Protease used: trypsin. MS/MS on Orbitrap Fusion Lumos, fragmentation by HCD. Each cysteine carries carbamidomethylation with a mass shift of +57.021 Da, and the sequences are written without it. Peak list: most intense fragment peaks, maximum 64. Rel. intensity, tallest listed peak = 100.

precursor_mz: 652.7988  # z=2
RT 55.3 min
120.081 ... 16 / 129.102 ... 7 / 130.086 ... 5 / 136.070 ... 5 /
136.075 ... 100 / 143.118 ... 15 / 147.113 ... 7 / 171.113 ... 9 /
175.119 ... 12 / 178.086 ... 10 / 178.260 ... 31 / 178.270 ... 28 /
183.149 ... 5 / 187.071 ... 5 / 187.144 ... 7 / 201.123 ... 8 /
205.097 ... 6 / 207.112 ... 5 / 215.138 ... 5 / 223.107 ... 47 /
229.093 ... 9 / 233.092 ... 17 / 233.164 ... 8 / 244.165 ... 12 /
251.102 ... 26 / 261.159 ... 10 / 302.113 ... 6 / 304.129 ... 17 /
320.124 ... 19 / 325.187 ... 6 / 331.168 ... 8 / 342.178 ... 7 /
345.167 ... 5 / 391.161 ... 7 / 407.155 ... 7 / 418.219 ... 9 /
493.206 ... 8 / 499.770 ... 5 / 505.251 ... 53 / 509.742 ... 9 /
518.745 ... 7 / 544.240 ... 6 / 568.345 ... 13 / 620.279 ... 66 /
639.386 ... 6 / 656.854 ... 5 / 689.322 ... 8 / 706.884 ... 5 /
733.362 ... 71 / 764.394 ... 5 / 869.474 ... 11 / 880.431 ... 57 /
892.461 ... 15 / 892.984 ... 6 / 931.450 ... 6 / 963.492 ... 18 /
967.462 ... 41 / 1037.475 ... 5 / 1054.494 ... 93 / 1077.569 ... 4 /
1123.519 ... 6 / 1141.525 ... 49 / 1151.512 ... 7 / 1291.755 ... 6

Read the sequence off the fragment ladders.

From precursor m/z 652.7988 and charge 2+, the neutral mass comes to 1303.583 Da.

y ladder (C-terminus first), start = water + proton (19.018):
y1 175.119: +156.101 = R
y3 418.219: +243.100 = maybe D + Q, or E + N, or G + W; order not shown
y4 505.251: +87.032 = S
y5 620.279: +115.028 = D
y6 733.362: +113.083 = L/I
y7 880.431: +147.069 = F
y8 967.462: +87.031 = S
y9 1054.494: +87.032 = S
y10 1141.525: +87.031 = S
Final y -> MH+: 163.07 = Y

These singly charged ions give only part of the sequence: YSSSFLDS<gap 243.100>R. Each L may be isoleucine.

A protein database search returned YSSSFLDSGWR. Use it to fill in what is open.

GW accounts for the 243.100 gap (calc. 243.101).
Calculated mass 1303.583 Da; observed 1303.583 Da.

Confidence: very strong
Labelled peaks: y1 (175.119); y3 (418.219); y4 (505.251); y5 (620.279); y6 (733.362); y7 (880.431); y8 (967.462); y9 (1054.494); y10 (1141.525); b2 (251.102); y9-NH3 (1037.475); y9-H2O²⁺ (518.745); y10-H2O (1123.519); b2-H2O (233.092); b3-H2O (320.124); b4-H2O (407.155); a2 (223.107); FL-CO internal (233.164); FL internal (261.159); Imm-F (120.081); Imm-Y (136.075)